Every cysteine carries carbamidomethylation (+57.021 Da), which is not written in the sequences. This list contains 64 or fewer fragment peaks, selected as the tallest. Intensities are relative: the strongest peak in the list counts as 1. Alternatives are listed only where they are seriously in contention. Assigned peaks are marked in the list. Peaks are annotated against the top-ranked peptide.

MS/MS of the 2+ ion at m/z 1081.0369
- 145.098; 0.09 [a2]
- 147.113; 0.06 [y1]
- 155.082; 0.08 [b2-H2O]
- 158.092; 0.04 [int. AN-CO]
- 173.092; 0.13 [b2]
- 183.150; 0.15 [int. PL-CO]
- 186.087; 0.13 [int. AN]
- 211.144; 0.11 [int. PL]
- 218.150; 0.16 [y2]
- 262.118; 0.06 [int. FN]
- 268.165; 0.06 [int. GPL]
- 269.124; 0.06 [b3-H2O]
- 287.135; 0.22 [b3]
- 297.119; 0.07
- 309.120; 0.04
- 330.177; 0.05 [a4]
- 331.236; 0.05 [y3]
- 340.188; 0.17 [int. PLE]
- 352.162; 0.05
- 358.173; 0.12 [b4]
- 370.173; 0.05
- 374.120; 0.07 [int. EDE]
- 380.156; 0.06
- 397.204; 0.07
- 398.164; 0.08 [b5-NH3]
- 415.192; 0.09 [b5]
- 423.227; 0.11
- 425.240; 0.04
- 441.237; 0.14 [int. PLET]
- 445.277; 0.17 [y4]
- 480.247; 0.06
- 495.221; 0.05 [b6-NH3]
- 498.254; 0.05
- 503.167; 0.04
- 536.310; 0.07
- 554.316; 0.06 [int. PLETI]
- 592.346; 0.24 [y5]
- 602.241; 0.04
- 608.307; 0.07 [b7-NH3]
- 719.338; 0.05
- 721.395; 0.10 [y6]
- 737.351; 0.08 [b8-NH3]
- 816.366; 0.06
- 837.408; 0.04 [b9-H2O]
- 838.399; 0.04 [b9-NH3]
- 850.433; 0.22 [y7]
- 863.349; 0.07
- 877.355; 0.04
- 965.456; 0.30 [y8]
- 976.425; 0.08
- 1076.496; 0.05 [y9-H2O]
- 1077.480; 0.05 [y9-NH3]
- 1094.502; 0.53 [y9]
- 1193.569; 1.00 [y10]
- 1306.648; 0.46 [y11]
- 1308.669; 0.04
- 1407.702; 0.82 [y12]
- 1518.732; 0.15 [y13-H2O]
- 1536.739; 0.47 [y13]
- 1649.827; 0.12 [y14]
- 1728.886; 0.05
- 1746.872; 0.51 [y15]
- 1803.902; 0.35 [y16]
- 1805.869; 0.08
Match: TANAGPLETIVEDEEFNIAK (0.99)
Chemical formula: C94H149N23O35
Calculated mass: 2160.0586 Da
Mass error: +0.3 ppm
From protein: Vacuolar protein sorting-associated protein 13 (LOC113507727, A0A7E5X254)
Protein positions: 1024-1043
Stretches of unproven order: T1-A2

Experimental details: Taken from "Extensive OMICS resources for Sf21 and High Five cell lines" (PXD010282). The study's record names Spodoptera frugiperda and Trichoplusia ni. Experimental condition: strain: High Five; material: cells; extract: tryptic peptides, high pH reversed-phase prefractionated; method: MaxQuant Andromeda peak list, HCD FTMS. The enzyme used for digestion was trypsin. Where isotope peaks gave a fragment's charge, it was converted to its singly charged m/z.